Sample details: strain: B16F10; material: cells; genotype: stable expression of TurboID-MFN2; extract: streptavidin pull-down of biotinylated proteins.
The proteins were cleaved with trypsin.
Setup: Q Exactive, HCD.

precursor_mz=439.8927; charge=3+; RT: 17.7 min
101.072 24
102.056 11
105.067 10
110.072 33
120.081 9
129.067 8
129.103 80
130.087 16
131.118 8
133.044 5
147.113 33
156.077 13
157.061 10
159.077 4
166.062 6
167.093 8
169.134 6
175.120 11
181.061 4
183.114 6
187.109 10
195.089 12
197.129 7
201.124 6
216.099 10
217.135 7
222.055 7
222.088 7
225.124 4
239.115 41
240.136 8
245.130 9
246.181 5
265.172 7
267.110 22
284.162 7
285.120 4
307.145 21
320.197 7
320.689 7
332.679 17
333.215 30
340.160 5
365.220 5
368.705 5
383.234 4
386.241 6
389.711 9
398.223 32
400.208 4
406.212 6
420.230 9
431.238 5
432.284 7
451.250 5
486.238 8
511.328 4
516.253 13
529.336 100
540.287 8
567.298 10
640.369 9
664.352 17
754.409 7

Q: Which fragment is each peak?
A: y(1) +K = 147.113, y(2) +C(cam) = 307.145, y(3) +I = 420.230, y(4) +F = 567.298, y(5) +P = 664.352, y(5)²⁺ = 332.679, y(9)²⁺ = 540.287, y(10)³⁺ +H = 406.212, b(2) +TH = 239.115, b(3) +T = 340.160, y(1)-H2O = 129.103, y(1)-NH3 = 130.087, Imm-E = 102.056, Imm-H = 110.072, Imm-F = 120.081, Imm-C(cam) = 133.044

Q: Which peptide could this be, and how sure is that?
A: THTGEKPFIC(cam)K (confidence 99%)